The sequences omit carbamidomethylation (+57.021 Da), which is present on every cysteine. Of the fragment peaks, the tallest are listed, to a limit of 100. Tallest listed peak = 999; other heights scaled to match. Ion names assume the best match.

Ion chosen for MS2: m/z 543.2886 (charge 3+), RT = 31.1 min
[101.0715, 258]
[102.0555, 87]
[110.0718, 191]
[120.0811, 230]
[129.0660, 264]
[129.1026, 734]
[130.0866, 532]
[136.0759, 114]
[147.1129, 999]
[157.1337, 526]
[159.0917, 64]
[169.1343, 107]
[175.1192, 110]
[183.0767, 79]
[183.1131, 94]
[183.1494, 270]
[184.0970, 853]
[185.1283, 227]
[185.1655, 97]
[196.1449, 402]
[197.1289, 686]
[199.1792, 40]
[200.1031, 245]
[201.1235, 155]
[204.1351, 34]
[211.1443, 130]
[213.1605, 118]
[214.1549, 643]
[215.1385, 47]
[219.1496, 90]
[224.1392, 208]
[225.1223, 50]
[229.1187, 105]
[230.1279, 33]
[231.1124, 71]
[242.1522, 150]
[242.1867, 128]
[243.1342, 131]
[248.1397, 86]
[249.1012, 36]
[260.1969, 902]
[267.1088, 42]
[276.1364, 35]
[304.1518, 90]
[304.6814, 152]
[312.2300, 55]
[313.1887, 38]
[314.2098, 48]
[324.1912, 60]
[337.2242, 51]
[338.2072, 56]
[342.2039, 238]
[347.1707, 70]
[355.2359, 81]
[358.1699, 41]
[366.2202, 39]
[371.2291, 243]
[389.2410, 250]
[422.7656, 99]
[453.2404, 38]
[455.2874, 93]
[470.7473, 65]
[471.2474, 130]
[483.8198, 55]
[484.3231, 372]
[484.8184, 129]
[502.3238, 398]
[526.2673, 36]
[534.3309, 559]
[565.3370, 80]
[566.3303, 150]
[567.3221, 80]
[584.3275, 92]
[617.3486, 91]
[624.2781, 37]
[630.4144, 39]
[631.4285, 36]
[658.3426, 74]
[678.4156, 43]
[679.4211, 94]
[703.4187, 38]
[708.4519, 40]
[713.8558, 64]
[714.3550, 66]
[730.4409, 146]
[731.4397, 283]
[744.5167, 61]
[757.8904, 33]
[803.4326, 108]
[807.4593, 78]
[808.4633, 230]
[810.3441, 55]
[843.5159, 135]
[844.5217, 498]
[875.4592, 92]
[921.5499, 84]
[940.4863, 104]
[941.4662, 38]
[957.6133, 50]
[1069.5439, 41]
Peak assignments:
147.1129	y1 +K
260.1969	y2 +L
389.2410	y3 +E
617.3486	y4 +K[Succinyl]
803.4326	y5 +W
940.4863	y6 +H
470.7473	y6(2+)
1069.5439	y7 +E
658.3426	y9(2+) +FV
757.8904	y11(2+) +AQ
185.1283	b2 +LA
313.1887	b3 +Q
129.1026	y1-H2O
130.0866	y1-NH3
242.1867	y2-H2O
371.2291	y3-H2O
526.2673	y7-H2O(2+)
713.8558	y10-NH3(2+)
157.1337	a2
347.1707	AQF internal
471.2474	K[Succinyl]EL internal
101.0715	Imm-Q
102.0555	Imm-E
110.0718	Imm-H
120.0811	Imm-F
159.0917	Imm-W
714.3550	y10-NH3(2+) 13C
Candidates, best first:
1. LAQFVEHWK[Succinyl]ELK [99%]
Molecular formula: C77H114N18O21; Calculated mass: 1626.8406 Da; Mass error: +2.1 ppm; Explained intensity: 37%; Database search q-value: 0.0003; Organism: Mus musculus; Neutral mass: 1626.844 Da

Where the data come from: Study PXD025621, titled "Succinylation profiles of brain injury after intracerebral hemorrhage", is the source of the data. Species of origin: Mus musculus. Recorded for this sample: strain: C57BL/6; material: brain tissue; treatment: sham (saline injection); time: 3 days after surgery; extract: succinyllysine-enriched peptides. Proteins were proteolysed with trypsin. MS/MS on Q Exactive HF, fragmentation by HCD.